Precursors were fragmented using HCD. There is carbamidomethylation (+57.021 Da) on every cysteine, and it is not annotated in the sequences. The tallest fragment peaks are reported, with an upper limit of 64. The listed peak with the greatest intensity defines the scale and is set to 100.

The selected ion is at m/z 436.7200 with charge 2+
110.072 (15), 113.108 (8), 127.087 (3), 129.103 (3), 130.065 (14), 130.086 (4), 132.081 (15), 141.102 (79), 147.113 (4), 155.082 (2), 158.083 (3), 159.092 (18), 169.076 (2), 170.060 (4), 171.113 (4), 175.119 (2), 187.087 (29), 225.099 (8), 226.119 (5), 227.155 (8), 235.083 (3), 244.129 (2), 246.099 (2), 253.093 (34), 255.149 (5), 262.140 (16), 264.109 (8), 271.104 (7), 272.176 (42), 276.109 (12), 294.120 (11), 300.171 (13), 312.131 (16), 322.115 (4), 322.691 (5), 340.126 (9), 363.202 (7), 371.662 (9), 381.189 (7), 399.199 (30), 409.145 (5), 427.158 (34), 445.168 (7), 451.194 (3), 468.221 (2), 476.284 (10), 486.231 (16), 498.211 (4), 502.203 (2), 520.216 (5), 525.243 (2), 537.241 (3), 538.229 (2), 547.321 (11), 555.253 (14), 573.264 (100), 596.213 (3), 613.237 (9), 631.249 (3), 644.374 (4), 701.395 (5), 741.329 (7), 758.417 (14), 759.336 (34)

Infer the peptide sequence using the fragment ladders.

From precursor m/z 436.7200 and charge 2+, the neutral mass comes to 871.425 Da.

y series | from C-terminus | start H2O + H+ (19.018):
y1 147.113: +128.095 = K
y2 262.140: +115.027 = D
y3 399.199: +137.059 = H
y4 486.231: +87.032 = S
y5 573.264: +87.033 = S
y6 759.336: +186.072 = W
Intact peptide (MH+) less the final y ion: 113.10 = L/I

LWSSHDK is the matched peptide, and its calculated mass is 871.419 Da. Note that the steps do not separate L from I.

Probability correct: 0.90
Fragment matches:
immonium H 110.072
y1-18 129.103
y1-17 130.086
y1 147.113
immonium W 159.092
internal SH 225.099
y2-18 244.129
internal HD 253.093
y2 262.140
a2 272.176
internal SSH-18 294.120
b2 300.171
internal SSH 312.131
internal SHD-18 322.115
internal SHD 340.126
y6-17^2+ 371.662
y3-18 381.189
y3 399.199
internal SSHD 427.158
y4-18 468.221
y4 486.231
internal WSSH 498.211
y5-18 555.253
y5 573.264
y6-18 741.329
y6 759.336